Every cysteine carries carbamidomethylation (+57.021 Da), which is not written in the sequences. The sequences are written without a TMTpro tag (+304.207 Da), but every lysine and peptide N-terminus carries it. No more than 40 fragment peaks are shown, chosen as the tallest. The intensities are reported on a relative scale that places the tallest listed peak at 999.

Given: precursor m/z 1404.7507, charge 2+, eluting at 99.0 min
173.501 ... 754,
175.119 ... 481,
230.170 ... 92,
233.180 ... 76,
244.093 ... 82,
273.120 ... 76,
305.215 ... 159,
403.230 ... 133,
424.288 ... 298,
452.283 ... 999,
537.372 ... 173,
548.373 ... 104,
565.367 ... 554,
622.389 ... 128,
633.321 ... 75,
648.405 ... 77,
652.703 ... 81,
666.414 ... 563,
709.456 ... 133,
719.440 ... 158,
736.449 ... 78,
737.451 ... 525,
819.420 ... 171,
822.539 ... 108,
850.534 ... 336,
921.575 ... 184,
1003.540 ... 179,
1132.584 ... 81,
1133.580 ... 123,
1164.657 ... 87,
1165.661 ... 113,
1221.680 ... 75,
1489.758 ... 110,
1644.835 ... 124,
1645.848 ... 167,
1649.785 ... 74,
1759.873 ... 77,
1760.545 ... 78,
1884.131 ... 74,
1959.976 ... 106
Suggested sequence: FLTALAQDGVINEEALSVTELDR 0.99
Modified residues: only the fixed ones
Calculated monoisotopic mass: 2807.4877 Da
Backbone bonds with an ion: 15 of 22
Source protein: Programmed cell death 6-interacting protein (Pdcd6ip, Q9QZA2)
Location: 589-611
Organism: Rattus norvegicus
Matched peaks: 175.119 -> y1 | 244.093 -> int QD | 273.120 -> y2-NH3 | 305.215 -> whole tag | 403.230 -> y3 | 424.288 -> a1 | 452.283 -> b1 | 537.372 -> a2 | 565.367 -> b2 | 633.321 -> y5 | 648.405 -> b3-H2O | 666.414 -> b3 | 709.456 -> a4 | 719.440 -> b4-H2O | 737.451 -> b4 | 819.420 -> y7 | 822.539 -> a5 | 850.534 -> b5 | 921.575 -> b6 | 1003.540 -> y9 | 1132.584 -> y10 | 1164.657 -> b8 | 1165.661 -> b8 isotope | 1221.680 -> b9 | 1644.835 -> y15 | 1645.848 -> y15 isotope | 1759.873 -> y16

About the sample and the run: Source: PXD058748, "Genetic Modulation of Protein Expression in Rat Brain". The sample derives from Rattus norvegicus. Conditions of this sample: material: whole brain. The digestion used trypsin. Peptides were fragmented with HCD and the spectra were recorded on Orbitrap Fusion.